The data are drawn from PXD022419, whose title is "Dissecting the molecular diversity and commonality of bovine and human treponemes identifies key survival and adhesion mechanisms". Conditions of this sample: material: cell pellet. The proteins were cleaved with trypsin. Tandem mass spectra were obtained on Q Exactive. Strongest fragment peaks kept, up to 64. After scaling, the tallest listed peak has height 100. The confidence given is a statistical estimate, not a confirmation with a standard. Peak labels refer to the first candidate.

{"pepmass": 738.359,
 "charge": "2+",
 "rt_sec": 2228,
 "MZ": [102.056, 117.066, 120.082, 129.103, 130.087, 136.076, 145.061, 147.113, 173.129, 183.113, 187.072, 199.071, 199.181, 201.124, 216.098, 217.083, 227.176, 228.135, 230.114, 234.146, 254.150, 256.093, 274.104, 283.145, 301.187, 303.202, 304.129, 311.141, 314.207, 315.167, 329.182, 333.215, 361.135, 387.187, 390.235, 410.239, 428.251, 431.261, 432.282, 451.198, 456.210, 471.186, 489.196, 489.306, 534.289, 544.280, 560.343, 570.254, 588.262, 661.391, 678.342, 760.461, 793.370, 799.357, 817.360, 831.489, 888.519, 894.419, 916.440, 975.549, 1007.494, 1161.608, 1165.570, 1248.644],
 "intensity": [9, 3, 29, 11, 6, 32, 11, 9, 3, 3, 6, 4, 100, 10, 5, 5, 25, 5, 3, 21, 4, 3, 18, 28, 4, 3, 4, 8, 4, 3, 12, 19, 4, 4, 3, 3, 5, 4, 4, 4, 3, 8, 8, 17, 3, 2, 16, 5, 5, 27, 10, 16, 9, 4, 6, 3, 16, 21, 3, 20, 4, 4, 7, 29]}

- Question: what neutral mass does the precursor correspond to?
  1474.703 Da, the result of (m/z minus 1.00728) times 2.

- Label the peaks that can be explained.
  147.113	y1 +K
303.202	y3 +GV
390.235	y4 +S
534.289	y6 +SG
678.342	y8 +GS
793.370	y9 +D
894.419	y10 +T
1007.494	y11 +I
1165.570	y13 +GT
311.141	b2 +FY
129.103	y1-18
130.087	y1-17
451.198	b4-18
283.145	a2
256.093	int(TDG-18)
274.104	int(TDG)
361.135	int(TDGS)
387.187	int(ITDG)
120.082	immonium F
136.076	immonium Y

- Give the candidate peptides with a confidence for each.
  FYGTITDGSSGSGVK
Estimated confidence: 99%
Likely co-fragmented peptide: IISGESGAVTAGVVSK/2 at m/z 737.91, with b2 227.176, y2 234.146, b3 314.207, y3 333.215, y4 432.282, y5 489.306, y6 560.343, y7 661.391, y8 760.461, y9 831.489, y10 888.519, y11 975.549, y13 1161.608, y14 1248.644